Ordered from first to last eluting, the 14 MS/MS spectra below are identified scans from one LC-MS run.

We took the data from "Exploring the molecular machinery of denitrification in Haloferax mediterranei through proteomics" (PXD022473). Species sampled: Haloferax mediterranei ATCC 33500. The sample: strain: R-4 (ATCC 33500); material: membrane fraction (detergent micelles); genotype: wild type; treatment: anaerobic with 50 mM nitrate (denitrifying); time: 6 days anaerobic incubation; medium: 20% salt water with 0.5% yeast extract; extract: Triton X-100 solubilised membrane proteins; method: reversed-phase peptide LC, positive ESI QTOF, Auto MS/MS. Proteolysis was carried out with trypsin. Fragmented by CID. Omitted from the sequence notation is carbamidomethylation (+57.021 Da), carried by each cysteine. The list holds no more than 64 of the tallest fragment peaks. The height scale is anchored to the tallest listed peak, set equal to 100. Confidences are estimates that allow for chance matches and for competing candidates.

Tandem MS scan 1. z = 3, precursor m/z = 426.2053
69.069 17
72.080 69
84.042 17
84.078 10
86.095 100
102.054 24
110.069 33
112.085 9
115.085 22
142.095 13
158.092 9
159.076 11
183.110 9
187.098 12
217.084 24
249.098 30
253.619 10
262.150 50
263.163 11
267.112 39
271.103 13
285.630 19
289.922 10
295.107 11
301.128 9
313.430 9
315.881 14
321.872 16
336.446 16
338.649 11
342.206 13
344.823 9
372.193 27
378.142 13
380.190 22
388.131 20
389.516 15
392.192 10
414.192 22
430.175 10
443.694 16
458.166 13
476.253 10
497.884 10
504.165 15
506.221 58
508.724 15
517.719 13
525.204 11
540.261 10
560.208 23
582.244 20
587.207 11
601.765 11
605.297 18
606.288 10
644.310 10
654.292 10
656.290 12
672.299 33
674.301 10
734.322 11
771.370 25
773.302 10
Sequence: IEHYEVDESR (fairly confident, 90%)
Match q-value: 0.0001
Residues whose order the peaks leave open: E2-H3, S9-R10
Fragment ions:
72.08: imm. V
86.10: imm. L/I
102.05: imm. E
110.07: imm. H
112.09: imm. R-NH3
158.09: y1-NH3
187.10: y3-H2O(2+)
262.15: y2
301.13: int HY
380.19: b3
443.69: b7(2+)
506.22: y4
508.72: y8-H2O(2+)
582.24: y9(2+)
605.30: y5
654.29: b5-H2O
672.30: b5
734.32: y6
771.37: b6

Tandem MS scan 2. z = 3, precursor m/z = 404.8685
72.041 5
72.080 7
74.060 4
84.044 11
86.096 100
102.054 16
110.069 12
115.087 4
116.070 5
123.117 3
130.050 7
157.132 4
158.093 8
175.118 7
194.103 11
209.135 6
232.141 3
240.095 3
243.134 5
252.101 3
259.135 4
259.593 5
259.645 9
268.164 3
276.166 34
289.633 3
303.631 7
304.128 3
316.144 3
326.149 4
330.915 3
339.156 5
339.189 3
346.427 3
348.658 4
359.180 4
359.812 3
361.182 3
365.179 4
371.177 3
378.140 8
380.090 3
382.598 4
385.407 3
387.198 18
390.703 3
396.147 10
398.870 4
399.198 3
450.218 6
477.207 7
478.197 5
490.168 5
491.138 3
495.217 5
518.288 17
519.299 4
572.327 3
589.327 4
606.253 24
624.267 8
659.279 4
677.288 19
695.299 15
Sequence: EEHVEALETR (confident, 99%)
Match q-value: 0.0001
Residues whose order the peaks leave open: E1-H3, L7-E8
Fragment ions:
72.08: imm. V
74.06: imm. T
84.04: imm. E-H2O
86.10: imm. L/I
102.05: a1
110.07: imm. H
158.09: y1-NH3
175.12: y1
194.10: y3-H2O(2+)
243.13: int LE
259.14: y2-NH3
259.65: y4(2+)
276.17: y2
303.63: b5-H2O(2+)
378.14: b3-H2O
387.20: y3-H2O
396.15: b3
398.87: parent-H2O(3+)
399.20: parent-NH3(3+)
477.21: b4-H2O
495.22: b4
518.29: y4
589.33: y5
606.25: b5-H2O
624.27: b5
677.29: b6-H2O
695.30: b6

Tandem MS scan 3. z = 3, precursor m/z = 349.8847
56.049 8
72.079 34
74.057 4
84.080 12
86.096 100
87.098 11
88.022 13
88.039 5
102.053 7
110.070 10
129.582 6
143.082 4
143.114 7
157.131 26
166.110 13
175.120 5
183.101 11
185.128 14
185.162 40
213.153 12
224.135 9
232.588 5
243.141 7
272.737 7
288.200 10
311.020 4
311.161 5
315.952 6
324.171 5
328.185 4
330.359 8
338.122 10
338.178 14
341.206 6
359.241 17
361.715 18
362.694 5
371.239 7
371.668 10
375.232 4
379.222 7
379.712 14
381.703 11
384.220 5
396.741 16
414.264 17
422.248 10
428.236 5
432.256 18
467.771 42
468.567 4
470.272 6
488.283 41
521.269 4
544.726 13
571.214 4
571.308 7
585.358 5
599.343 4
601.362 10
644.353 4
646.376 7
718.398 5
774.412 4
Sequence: IAAAGLHPVAK (fairly confident, 95%)
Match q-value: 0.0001
Residues whose order the peaks leave open: A4-G5, L6-H7, P8-K11
Fragment ions:
72.08: imm. V
84.08: imm. K-NH3
86.10: imm. L/I
87.10: imm. L/I isotope
110.07: imm. H
157.13: a2
185.13: b2
384.22: b5
396.74: y8(2+)
414.26: y4
432.26: y9(2+)
467.77: y10(2+)

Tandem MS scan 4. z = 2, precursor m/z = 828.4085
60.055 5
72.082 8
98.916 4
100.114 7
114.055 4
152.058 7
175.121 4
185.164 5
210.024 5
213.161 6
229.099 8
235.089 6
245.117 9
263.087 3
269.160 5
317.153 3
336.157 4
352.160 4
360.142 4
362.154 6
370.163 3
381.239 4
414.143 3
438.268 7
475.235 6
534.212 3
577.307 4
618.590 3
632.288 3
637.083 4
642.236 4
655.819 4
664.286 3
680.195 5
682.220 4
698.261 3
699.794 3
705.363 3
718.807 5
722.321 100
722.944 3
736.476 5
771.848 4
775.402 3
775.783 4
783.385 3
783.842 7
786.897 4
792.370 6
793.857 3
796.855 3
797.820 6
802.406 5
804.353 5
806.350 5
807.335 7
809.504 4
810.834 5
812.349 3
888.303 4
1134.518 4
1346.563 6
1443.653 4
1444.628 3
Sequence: IVPAGGDEDGIGTSPDR (fairly confident, 90%)
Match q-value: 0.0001
Residues whose order the peaks leave open: A4-G5, G6-D9, G10-I11, G12-D16
Fragment ions:
72.08: imm. V
175.12: y1
185.16: a2
213.16: b2
438.27: b5
632.29: y6
722.32: y15(2+)
771.85: y16(2+)
802.41: y8
1346.56: y14
1443.65: y15

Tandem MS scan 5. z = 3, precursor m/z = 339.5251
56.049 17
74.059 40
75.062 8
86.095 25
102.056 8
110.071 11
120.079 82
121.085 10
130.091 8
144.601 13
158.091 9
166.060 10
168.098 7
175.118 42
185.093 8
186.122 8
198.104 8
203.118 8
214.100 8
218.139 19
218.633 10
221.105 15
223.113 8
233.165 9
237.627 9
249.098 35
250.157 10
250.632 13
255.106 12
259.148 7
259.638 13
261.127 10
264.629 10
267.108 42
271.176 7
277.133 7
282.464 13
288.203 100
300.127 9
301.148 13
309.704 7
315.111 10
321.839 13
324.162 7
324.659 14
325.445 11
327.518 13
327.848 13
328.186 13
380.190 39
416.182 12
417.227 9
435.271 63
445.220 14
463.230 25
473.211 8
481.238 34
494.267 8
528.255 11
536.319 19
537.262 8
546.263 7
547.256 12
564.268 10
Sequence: EHITTFIR (confident, 99%)
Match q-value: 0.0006
Residues whose order the peaks leave open: E1-H2
Fragment ions:
74.06: imm. T
75.06: imm. T isotope
86.10: imm. L/I
102.06: a1
110.07: imm. H
120.08: imm. F
158.09: y1-NH3
175.12: y1
218.14: y3(2+)
249.10: b2-H2O
267.11: b2
271.18: y2-NH3
288.20: y2
380.19: b3
435.27: y3
463.23: b4-H2O
481.24: b4
536.32: y4

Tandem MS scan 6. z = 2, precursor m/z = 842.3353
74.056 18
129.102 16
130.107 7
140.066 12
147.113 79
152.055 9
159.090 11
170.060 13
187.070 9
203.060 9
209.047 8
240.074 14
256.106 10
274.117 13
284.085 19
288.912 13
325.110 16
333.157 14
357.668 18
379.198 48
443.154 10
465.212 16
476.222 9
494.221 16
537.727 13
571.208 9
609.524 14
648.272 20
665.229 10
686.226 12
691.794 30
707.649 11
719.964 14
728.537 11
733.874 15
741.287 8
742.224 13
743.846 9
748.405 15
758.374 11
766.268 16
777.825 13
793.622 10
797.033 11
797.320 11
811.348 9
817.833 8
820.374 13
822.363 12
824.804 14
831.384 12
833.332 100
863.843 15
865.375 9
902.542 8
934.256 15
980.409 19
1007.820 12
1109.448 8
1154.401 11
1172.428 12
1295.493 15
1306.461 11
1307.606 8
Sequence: EGDSWEDHAYDTMK (confident, 99%)
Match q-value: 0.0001
Residues whose order the peaks leave open: H8-Y10, T12-M13
Fragment ions:
129.10: y1-H2O
147.11: y1
159.09: imm. W
187.07: b2
256.11: int SW-H2O
274.12: int SW
284.09: b3-H2O
379.20: y3
476.22: y4-H2O
494.22: y4
648.27: y10(2+)
686.23: b6-H2O
691.79: y11(2+)
777.83: y13(2+)
833.33: parent-H2O(2+)
865.38: y7
980.41: y8
1109.45: y9
1172.43: b10-H2O

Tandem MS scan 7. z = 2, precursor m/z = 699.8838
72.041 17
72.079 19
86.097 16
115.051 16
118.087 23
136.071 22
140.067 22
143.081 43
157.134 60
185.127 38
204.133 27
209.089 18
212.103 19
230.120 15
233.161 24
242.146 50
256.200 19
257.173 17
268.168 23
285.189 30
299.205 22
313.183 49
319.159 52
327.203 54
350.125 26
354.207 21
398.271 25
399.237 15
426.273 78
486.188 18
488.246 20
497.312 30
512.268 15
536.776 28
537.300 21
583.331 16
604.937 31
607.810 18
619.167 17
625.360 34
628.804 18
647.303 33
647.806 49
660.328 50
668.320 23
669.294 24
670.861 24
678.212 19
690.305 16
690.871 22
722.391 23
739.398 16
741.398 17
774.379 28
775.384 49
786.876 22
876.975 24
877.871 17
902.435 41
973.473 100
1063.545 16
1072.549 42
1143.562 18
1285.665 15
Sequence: IAAAVAQNPMLDGK (fairly confident, 90%)
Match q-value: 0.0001
Residues whose order the peaks leave open: P9-L11, G13-K14
Fragment ions:
72.08: imm. V
86.10: imm. L/I
143.08: int AA
157.13: a2
185.13: b2
204.13: y2
212.10: int NP
242.15: int AAV
299.21: a4
313.18: int AAAV
319.16: y3
327.20: b4
398.27: a5
426.27: b5
497.31: b6
536.78: y10(2+)
607.81: y12(2+)
625.36: b7
660.33: y6
690.87: parent-H2O(2+)
722.39: b8-NH3
739.40: b8
774.38: y7
902.44: y8
973.47: y9
1063.55: b11-NH3
1072.55: y10
1143.56: y11
1285.67: y13

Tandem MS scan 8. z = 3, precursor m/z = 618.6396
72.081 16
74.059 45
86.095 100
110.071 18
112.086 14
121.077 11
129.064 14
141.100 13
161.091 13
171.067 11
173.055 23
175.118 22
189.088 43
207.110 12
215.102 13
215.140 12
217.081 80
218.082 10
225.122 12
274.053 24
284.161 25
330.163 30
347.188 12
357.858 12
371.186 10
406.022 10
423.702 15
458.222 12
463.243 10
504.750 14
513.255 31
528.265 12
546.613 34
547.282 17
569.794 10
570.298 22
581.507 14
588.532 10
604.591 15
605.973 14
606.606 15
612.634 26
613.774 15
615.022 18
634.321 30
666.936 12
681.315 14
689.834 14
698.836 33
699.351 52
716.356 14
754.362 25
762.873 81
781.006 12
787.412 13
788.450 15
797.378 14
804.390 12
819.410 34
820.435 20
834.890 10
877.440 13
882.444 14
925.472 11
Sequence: TDIQEELTHAEQLGNR (confident, 99%)
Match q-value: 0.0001
Residues whose order the peaks leave open: T1-D2, T8-H9, E11-N15
Fragment ions:
74.06: a1
86.10: imm. L/I
110.07: imm. H
112.09: imm. R-NH3
175.12: y1
189.09: a2
215.14: int LT
217.08: b2
218.08: b2 isotope
330.16: b3
458.22: b4
504.75: y9-NH3(2+)
513.26: y9(2+)
546.61: y14(3+)
569.79: y10(2+)
570.30: y5-NH3
612.63: parent-H2O(3+)
634.32: y11(2+)
689.83: y12-H2O(2+)
698.84: y12(2+)
716.36: y6
754.36: y13-NH3(2+)
762.87: y13(2+)
787.41: y7
819.41: y14(2+)

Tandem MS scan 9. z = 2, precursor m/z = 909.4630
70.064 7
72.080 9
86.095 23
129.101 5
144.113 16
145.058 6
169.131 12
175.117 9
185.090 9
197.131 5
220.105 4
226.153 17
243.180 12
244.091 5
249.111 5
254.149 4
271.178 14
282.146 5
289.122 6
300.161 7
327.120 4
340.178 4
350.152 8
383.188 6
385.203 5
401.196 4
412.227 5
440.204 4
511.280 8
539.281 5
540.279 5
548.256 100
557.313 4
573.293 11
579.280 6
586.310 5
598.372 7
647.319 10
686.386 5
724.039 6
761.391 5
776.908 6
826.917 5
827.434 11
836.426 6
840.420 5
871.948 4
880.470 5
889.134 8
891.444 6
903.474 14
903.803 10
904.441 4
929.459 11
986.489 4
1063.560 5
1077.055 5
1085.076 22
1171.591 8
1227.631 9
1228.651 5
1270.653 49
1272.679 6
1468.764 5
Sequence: SRESIIAGDIEVPTTTE (fairly confident, 90%)
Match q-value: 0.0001
Residues whose order the peaks leave open: S1-I5, A7-D9, I10-E11, P13-T14, T16-E17
Fragment ions:
70.06: imm. P
72.08: imm. V
86.10: imm. L/I
244.09: int AGD
249.11: y2
350.15: y3
548.26: y5
573.29: b5
586.31: b11(2+)
647.32: y6
686.39: b6
776.91: b15-NH3(2+)
826.92: b16-H2O(2+)
827.43: b16-NH3(2+)
929.46: b9
1171.59: b11
1227.63: y12-H2O
1270.65: b12
1468.76: b14

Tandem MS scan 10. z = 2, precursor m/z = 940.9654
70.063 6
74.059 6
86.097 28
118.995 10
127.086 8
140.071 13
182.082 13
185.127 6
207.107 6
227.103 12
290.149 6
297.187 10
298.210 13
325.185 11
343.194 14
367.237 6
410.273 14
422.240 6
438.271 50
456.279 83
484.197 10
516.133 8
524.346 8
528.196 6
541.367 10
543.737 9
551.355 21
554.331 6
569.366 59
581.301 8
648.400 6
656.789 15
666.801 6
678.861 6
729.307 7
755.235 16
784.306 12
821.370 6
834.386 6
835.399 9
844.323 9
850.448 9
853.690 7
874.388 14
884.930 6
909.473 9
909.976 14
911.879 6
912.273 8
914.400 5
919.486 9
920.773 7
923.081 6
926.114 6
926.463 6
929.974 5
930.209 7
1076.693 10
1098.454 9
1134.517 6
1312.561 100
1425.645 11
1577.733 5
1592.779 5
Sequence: ALLSAIPEPDPAAETDDR (fairly confident, 90%)
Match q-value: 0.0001
Residues whose order the peaks leave open: A1-L2, S4-A5, P7-E8, P9-D10, P11-D16, D17-R18
Fragment ions:
70.06: imm. P
74.06: imm. T
86.10: imm. L/I
185.13: b2
227.10: int PE
290.15: y2
298.21: b3
367.24: b4-H2O
438.27: b5-H2O
456.28: b5
541.37: a6
543.74: y10(2+)
551.36: b6-H2O
569.37: b6
648.40: b7-H2O
656.79: y12(2+)
874.39: y8
1312.56: y12
1425.65: y13

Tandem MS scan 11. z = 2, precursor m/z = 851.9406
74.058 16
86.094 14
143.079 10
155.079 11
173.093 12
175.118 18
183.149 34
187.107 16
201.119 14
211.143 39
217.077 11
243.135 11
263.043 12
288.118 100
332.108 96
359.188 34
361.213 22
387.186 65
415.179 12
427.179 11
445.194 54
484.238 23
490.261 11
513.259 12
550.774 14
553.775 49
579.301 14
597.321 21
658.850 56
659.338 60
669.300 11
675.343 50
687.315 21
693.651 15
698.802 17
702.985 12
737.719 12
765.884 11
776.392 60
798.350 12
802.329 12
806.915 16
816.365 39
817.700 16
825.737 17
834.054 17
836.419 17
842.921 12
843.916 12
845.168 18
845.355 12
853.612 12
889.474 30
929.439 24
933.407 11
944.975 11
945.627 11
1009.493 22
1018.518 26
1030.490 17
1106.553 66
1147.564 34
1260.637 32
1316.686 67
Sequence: TADVPLPGSEDFSVLR (fairly confident, 90%)
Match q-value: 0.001
Residues whose order the peaks leave open: T1-A2, G8-L15
Fragment ions:
86.09: imm. L/I
155.08: b2-H2O
173.09: b2
175.12: y1
288.12: b3
387.19: b4
484.24: b5
553.78: y10(2+)
597.32: b6
658.85: y12(2+)
765.88: y14(2+)
842.92: parent-H2O(2+)
1009.49: y9
1106.55: y10
1316.69: y12
Probably mixed in: SEDILEEITGQESVR (2+, m/z 852.92): b3 332.11, b4 445.19, y4 490.26, y6 675.34, b6 687.32, y7 776.39, b7 816.37, y8 889.47, b8 929.44, y9 1018.52, b9 1030.49, y10 1147.56, y11 1260.64

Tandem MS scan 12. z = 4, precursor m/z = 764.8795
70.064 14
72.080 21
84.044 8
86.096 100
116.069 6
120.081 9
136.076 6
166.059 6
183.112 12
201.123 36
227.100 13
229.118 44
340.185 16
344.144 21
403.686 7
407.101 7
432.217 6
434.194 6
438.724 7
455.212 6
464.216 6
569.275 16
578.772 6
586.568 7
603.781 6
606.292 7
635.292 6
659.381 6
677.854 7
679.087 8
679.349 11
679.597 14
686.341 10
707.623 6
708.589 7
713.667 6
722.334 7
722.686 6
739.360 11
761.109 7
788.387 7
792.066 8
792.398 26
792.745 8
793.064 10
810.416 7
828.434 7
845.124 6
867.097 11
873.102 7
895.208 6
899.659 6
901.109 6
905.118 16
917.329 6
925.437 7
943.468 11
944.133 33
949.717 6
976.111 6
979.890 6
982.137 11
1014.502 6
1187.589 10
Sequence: LDDPELPLHEENALVFDLADQLHEQR (fairly confident, 90%)
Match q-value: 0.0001
Residues whose order the peaks leave open: L1-D2, P4-L6, P7-A13, L14-V15, F16-A19, Q21-L22, E24-R26
Fragment ions:
70.06: imm. P
72.08: imm. V
84.04: imm. E-H2O
86.10: imm. L/I
120.08: imm. F
201.12: a2
227.10: int PE
229.12: b2
340.19: int PEL
344.14: b3
432.22: y3
455.21: int DPEL
569.28: y4
679.09: y23(4+)
686.34: y11(2+)
792.07: y20(3+)
792.40: y13(2+)
810.42: y6
905.12: y23(3+)
925.44: y7
943.47: y24(3+)
1187.59: y20(2+)

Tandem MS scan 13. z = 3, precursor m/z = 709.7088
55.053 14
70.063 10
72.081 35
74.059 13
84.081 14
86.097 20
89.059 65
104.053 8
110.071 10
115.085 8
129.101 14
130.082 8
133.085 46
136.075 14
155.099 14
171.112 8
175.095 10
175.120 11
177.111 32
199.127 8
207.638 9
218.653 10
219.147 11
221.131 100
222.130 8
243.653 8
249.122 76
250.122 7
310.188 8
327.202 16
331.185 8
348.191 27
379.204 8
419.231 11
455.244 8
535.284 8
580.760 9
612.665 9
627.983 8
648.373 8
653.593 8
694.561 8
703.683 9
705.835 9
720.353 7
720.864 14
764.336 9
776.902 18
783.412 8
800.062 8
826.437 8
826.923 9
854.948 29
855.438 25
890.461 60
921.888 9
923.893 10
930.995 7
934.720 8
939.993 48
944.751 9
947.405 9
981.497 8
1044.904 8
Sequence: TFVAGVLTEVEHVNDEVLR (fairly confident, 90%)
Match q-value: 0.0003
Residues whose order the peaks leave open: T1-F2, T8-E11, H12-L18
Fragment ions:
72.08: imm. V
74.06: imm. T
86.10: imm. L/I
110.07: imm. H
171.11: int VA
175.12: y1
221.13: a2
249.12: b2
327.20: int VAGV
348.19: b3
419.23: b4
720.35: y12(2+)
776.90: y13(2+)
826.44: y14(2+)
854.95: y15(2+)
890.46: y16(2+)
931.00: y17-H2O(2+)
939.99: y17(2+)
981.50: y8

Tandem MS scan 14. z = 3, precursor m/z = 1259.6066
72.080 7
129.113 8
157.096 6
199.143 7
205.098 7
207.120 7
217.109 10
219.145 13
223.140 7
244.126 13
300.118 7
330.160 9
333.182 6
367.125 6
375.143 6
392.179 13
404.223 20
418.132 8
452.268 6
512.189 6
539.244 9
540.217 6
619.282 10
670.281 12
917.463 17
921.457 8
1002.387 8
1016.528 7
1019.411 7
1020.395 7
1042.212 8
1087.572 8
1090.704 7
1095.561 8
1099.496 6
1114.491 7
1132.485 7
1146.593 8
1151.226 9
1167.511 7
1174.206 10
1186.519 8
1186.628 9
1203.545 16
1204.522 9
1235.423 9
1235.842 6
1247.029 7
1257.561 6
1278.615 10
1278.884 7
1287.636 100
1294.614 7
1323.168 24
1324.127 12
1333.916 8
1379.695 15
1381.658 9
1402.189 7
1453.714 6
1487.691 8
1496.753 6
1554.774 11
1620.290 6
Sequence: YLDFMDSFLAPGETPHPSDNVGTVVAVGELVDATGR (fairly confident, 90%)
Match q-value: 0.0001
Residues whose order the peaks leave open: Y1-D3, S7-F8, P11-T14, P15-V21, G22-V24, G28-D32, T34-R36
Fragment ions:
72.08: imm. V
129.11: imm. R
157.10: int VG
199.14: int VV
300.12: int PSD
333.18: y3
392.18: b3
404.22: y4
539.24: b4
619.28: int PGETPH
670.28: b5
917.46: y9
921.46: y19-NH3(2+)
1016.53: y10
1019.41: b8
1087.57: y11
1095.56: y22(2+)
1114.49: b9-H2O
1132.49: b9
1167.51: b21(2+)
1186.63: y12
1203.55: b10
1278.62: y26-H2O(2+)
1287.64: y26(2+)
1323.17: y27(2+)
1379.70: y28(2+)
1496.75: y30(2+)